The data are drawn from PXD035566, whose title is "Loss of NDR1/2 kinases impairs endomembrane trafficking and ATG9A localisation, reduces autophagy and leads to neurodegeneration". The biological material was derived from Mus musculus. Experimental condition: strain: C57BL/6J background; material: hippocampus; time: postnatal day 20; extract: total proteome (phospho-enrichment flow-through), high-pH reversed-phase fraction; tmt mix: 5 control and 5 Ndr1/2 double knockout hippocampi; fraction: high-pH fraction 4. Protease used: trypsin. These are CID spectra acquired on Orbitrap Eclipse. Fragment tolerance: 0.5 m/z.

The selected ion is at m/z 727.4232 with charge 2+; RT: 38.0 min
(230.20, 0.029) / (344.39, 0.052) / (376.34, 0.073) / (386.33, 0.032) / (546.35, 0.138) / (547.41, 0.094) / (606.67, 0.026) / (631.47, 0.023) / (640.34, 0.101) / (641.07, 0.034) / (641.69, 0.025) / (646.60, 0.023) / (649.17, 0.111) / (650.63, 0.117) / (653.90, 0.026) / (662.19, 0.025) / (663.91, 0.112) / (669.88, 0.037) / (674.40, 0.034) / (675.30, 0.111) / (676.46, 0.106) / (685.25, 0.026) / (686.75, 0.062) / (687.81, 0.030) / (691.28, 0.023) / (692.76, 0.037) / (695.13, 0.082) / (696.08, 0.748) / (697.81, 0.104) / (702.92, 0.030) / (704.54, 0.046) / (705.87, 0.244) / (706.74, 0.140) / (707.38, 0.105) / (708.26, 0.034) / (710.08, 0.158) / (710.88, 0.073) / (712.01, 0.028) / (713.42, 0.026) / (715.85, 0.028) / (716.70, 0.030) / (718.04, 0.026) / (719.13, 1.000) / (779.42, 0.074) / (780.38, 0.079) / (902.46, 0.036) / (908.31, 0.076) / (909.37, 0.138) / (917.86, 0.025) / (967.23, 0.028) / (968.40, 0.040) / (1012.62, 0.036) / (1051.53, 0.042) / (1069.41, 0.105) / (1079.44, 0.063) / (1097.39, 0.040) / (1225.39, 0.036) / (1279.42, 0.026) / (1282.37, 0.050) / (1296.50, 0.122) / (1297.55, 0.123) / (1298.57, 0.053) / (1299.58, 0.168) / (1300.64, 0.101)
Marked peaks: [(546.35, "y3"), (650.63, "b3"), (675.30, "y4"), (908.31, "b5"), (779.42, "b4"), (376.34, "y1"), (1051.53, "y7-NH3"), (386.33, "b1")]
Best candidate: (+229.16)-RTYEEGLK(+229.16) - 99%
PTMs: a TMT 6/10/11-plex tag on the N-terminus and a TMT 6/10/11-plex tag on K8
Calculated monoisotopic mass: 1452.8342 Da
Mass error: -1.6 ppm
Backbone bonds with an ion: 5 of 7
Source protein: Stress-induced-phosphoprotein 1 (Stip1, Q60864)
Protein positions: 93-100
Taxon: Mus musculus